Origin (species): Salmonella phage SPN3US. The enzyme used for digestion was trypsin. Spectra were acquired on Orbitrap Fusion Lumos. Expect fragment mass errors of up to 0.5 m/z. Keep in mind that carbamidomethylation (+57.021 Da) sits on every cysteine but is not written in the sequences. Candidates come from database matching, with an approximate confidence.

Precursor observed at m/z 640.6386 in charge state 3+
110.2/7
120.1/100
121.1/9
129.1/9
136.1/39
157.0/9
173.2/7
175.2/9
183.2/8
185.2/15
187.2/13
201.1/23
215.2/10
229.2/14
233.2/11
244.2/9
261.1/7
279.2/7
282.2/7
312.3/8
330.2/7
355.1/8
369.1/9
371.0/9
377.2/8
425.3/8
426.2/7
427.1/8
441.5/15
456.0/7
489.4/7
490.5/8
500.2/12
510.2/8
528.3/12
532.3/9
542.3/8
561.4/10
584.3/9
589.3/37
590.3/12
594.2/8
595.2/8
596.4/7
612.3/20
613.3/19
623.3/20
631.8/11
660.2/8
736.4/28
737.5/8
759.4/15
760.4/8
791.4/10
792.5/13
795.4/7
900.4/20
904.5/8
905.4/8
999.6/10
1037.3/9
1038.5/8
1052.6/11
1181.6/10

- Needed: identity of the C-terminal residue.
  K, that is, lysine.

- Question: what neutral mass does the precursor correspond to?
  1918.894 Da, where the mass equals 3 times (m/z − 1.00728).

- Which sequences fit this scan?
    SPPGCLFYDFFGGNTLK (0.99)

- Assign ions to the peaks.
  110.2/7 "unassigned"
120.1/100 "imm(F)"
121.1/9 "unassigned"
129.1/9 "y1-H2O"
136.1/39 "imm(Y)"
157.0/9 "a2"
173.2/7 "unassigned"
175.2/9 "unassigned"
183.2/8 "unassigned"
185.2/15 "b2"
187.2/13 "unassigned"
201.1/23 "unassigned"
215.2/10 "unassigned"
229.2/14 "unassigned"
233.2/11 "unassigned"
244.2/9 "unassigned"
261.1/7 "unassigned"
279.2/7 "unassigned"
282.2/7 "b3"
312.3/8 "unassigned"
330.2/7 "unassigned"
355.1/8 "unassigned"
369.1/9 "unassigned"
371.0/9 "unassigned"
377.2/8 "unassigned"
425.3/8 "unassigned"
426.2/7 "unassigned"
427.1/8 "unassigned"
441.5/15 "unassigned"
456.0/7 "unassigned"
489.4/7 "unassigned"
490.5/8 "unassigned"
500.2/12 "y9²⁺"
510.2/8 "b9-H2O²⁺"
528.3/12 "unassigned"
532.3/9 "y5"
542.3/8 "unassigned"
561.4/10 "unassigned"
584.3/9 "unassigned"
589.3/37 "y6"
590.3/12 "y6+i"
594.2/8 "b6-H2O"
595.2/8 "unassigned"
596.4/7 "unassigned"
612.3/20 "b6"
613.3/19 "unassigned"
623.3/20 "unassigned"
631.8/11 "unassigned"
660.2/8 "unassigned"
736.4/28 "y7"
737.5/8 "y7+i"
759.4/15 "b7"
760.4/8 "b7+i"
791.4/10 "y13²⁺"
792.5/13 "unassigned"
795.4/7 "unassigned"
900.4/20 "unassigned"
904.5/8 "unassigned"
905.4/8 "unassigned"
999.6/10 "unassigned"
1037.3/9 "b9"
1038.5/8 "unassigned"
1052.6/11 "unassigned"
1181.6/10 "unassigned"

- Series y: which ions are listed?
  y5, y6, y7, y9 and y13.

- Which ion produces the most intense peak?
  m/z 120.1 = imm(F); the immonium ion of phenylalanine.

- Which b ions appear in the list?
  b2, b3, b6, b7 and b9.

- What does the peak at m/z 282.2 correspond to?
  The peak at m/z 282.2 is the ion b3, which here means the first 3 residues (SPP), charge 1+.